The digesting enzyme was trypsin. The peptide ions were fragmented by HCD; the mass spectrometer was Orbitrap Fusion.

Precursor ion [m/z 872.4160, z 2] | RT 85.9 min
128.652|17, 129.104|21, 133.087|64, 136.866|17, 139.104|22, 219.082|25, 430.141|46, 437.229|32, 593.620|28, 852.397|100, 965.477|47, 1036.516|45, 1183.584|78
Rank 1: DMNSLFALGYNEQNK (prob. 90%)
Elemental formula: C75H114N20O26S
Calculated monoisotopic mass: 1742.7934 Da
Precursor mass error: +13.8 ppm
Explained intensity: 67%
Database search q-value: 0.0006
Neutral mass: 1742.817 Da
Order taken from the database: D1-L5, G9-K15
Peak assignments:
852.40  y7
1183.58  y10
965.48  y8
430.14  b4-H2O
1036.52  y9
219.08  a2
129.10  y1-H2O